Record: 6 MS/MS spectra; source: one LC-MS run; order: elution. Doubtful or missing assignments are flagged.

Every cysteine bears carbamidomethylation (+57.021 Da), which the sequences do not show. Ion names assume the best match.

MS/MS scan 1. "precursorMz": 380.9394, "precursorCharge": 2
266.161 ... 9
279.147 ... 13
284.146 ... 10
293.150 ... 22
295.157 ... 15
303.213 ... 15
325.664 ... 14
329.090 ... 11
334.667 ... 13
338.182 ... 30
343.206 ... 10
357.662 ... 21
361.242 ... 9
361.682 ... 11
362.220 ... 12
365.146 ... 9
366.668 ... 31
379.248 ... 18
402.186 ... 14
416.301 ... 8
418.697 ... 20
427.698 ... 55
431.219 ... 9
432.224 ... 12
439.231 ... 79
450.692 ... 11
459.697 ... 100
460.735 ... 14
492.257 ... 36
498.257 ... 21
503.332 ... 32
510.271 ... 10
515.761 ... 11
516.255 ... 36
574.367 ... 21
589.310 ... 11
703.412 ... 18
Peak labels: none
Rank 1: not identified
Precursor neutral mass: 759.864 Da

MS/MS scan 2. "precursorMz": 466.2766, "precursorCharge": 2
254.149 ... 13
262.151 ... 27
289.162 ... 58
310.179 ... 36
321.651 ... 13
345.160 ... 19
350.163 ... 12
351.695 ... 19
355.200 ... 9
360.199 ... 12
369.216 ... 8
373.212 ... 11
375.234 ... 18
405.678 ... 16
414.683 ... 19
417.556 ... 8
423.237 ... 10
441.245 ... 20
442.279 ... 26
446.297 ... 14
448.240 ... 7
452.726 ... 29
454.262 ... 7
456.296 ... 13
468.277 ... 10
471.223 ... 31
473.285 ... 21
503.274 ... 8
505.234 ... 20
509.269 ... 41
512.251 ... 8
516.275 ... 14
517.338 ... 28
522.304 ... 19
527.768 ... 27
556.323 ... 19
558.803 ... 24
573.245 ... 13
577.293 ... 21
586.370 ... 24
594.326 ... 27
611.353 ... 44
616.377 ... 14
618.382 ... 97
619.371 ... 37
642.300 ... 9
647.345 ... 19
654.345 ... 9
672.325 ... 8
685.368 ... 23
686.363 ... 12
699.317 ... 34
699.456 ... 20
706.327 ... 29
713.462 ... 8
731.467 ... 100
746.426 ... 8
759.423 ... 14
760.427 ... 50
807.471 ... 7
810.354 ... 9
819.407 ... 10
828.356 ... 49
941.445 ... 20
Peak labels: none
Rank 1: unassigned
Precursor neutral mass: 930.539 Da
Several fragments fit a peptide of similar m/z: KNPTLGPVLIEGHTDNR (4+, m/z 466.00): y2 289.16, b4 441.25, y4 505.23, b6 611.35, y5 642.30, y6 699.32, b8 807.47, y7 828.36, y8 941.45

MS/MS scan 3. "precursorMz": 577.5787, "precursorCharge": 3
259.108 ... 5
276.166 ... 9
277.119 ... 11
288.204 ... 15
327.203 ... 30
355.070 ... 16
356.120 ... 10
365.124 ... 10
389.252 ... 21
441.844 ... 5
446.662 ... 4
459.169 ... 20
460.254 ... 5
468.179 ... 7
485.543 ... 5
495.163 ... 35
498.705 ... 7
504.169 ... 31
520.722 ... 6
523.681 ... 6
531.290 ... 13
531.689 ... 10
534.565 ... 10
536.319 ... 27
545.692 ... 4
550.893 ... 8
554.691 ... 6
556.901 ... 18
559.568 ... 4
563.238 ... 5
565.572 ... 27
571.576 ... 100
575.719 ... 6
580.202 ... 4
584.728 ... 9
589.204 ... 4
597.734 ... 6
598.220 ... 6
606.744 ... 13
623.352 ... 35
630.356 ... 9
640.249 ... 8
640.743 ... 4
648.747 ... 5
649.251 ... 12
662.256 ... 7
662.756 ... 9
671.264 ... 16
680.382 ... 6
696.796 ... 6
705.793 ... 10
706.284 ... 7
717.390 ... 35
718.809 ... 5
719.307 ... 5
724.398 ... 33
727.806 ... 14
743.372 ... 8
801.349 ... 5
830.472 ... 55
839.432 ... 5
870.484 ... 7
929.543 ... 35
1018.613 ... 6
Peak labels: none
Rank 1: none found
Precursor neutral mass: 1729.714 Da

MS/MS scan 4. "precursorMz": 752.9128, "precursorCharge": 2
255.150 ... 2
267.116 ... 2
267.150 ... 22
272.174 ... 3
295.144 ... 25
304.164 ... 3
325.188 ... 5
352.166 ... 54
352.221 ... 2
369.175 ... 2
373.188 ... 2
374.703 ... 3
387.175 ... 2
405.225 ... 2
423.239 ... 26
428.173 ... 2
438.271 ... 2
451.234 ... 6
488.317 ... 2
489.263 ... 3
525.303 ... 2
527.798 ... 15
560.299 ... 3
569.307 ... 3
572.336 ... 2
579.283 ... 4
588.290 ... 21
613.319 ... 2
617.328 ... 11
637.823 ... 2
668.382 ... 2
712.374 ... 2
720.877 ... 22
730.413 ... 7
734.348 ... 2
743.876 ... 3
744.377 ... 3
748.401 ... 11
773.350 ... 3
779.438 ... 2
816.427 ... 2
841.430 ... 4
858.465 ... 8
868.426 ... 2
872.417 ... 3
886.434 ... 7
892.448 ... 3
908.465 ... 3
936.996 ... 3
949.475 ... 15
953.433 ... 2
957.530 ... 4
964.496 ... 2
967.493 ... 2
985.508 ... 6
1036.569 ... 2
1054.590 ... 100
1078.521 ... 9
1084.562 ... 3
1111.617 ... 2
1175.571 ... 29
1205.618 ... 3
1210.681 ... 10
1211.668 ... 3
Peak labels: none
Rank 1: no peptide assigned
Precursor neutral mass: 1503.811 Da
Several fragments fit a peptide of similar m/z: LTDSPVCLVVPEGGSPAYLER (3+, m/z 753.72): y2 304.16, b6 613.32, y6 748.40, b7 773.35, b8 886.43, y8 892.45, y9 949.48, b9 985.51, y10 1078.52, y11 1175.57

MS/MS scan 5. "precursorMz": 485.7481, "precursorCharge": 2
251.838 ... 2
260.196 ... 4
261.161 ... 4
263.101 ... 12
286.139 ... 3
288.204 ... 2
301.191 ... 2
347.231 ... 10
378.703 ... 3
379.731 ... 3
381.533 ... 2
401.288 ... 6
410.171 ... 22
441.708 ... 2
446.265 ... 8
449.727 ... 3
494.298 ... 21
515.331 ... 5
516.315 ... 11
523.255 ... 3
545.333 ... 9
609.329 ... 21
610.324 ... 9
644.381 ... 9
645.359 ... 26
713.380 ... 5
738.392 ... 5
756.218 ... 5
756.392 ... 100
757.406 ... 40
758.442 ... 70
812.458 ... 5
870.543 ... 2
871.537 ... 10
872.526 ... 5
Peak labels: {"y3": 347.23, "y6^2": 378.70, "FDF internal": 410.17, "y4": 494.30, "FDFL internal": 523.26, "y5": 609.33, "y6-H2O": 738.39, "y6": 756.39}
Rank 1: DVFDFLSK
Confidence: 0.85
Other possibilities: anything else (0.15)
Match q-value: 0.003
Precursor neutral mass: 969.482 Da
Stretches of unproven order: D1-V2, L6-K8

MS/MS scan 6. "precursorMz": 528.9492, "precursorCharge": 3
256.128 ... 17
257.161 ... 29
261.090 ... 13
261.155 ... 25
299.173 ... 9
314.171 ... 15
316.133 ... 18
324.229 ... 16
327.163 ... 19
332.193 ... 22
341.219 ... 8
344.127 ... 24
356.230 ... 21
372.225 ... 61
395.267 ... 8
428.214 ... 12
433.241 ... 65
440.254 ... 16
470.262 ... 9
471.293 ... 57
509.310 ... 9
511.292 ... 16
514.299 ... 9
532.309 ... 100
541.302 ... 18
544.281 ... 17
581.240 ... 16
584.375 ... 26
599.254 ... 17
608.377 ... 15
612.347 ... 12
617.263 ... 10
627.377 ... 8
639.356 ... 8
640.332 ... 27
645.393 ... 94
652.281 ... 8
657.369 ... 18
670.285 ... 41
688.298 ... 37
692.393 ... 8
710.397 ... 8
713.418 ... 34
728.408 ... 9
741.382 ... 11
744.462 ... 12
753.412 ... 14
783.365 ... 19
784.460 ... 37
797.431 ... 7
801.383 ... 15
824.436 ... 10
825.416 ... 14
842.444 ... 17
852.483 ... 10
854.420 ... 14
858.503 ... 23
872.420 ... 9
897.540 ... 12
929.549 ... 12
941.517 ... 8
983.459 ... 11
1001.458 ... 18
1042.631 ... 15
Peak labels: none
Rank 1: not identified
Precursor neutral mass: 1583.826 Da
Several fragments fit a peptide of similar m/z: TTMPILANVLVTANK (3+, m/z 529.30): y2 261.16, y3 332.19, y4 433.24, y5 532.31, b5 544.28, y6 645.39, y7 744.46, b8 842.44, y8 858.50, b9 941.52, y10 1042.63

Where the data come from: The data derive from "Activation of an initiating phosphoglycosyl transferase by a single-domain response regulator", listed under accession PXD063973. The biological material was derived from Myxococcus xanthus DK 1622. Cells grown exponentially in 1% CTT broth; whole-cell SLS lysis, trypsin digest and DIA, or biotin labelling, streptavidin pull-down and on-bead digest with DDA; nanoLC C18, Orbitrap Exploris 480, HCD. The enzyme used for digestion was trypsin. Mass spectrometer: Orbitrap Exploris 480. Fragmentation method: HCD.